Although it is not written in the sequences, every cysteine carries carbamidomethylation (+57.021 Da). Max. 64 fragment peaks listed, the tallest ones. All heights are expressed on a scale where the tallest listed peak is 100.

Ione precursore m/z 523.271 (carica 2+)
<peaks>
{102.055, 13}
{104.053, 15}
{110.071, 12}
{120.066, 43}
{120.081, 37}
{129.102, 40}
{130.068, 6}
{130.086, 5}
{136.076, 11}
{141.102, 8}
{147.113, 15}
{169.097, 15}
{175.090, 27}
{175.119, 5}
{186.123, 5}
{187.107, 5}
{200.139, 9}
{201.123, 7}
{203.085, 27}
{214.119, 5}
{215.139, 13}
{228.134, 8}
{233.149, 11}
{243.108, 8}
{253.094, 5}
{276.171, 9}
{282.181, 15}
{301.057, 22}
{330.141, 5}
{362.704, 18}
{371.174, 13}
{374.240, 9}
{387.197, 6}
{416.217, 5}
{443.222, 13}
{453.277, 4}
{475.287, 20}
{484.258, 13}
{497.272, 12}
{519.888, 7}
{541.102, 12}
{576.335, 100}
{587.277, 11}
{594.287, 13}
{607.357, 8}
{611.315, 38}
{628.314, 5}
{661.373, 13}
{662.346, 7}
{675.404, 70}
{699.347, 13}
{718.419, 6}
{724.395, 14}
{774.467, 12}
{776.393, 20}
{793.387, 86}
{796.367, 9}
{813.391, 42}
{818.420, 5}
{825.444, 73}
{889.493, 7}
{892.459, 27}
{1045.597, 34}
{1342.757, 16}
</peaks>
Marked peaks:
mz,ion
120.066,y(1)
233.149,y(2)
203.085,b(2)
371.174,b(4)
484.258,b(5)
628.314,b(7)
699.347,b(8)
813.391,b(9)
102.055,y(1)-H2O
215.139,y(2)-H2O
825.444,y(9)-H2O
796.367,b(9)-NH3
175.090,a(2)
243.108,GAN internal
282.181,PAL internal
330.141,SGAN internal
497.272,PALSGA internal
104.053,imm(M)
Candidate peptides: {"MAPALSGANLT": "confident"}
Molecular formula: C44H76N12O15S
Calculated mass: 1044.5274 Da
Backbone bonds with an ion: 7 of 10
Cleavage: one end was not made by the enzyme

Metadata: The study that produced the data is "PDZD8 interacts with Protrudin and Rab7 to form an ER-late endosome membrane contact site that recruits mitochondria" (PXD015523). The analysed material came from Homo sapiens. Experimental condition: strain: HCT116; material: cells; treatment: DSP crosslinking; extract: immunoprecipitation, on-bead tryptic digest. The digesting enzyme was trypsin. The measurements were made on Q Exactive Plus. These are deconvoluted peaks, so an ion of higher charge, the precursor included, can appear at its 1+ m/z.